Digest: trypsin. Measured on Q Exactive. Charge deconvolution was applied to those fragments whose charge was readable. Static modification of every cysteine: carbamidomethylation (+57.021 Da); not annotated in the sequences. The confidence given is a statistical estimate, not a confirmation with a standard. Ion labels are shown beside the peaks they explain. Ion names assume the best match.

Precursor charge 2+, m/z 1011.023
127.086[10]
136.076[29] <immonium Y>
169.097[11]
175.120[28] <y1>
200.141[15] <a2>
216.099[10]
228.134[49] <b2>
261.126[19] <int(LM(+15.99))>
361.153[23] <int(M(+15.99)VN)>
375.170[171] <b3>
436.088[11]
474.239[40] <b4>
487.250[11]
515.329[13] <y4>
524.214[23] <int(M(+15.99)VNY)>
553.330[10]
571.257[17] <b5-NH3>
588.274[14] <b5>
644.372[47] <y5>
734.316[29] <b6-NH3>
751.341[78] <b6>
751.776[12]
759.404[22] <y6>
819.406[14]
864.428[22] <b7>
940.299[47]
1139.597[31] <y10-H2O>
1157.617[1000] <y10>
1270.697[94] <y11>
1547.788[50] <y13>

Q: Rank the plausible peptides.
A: NLM(+15.99)VNYIPTTVDEVQLR [firm]

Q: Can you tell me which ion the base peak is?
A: What appears at m/z 1157.617 is y10, namely the last 10 residues (PTTVDEVQLR), charge 1+.

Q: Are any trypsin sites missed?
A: Missed sites: 0.

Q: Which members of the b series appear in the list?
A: b2, b3, b4, b5, b6 and b7.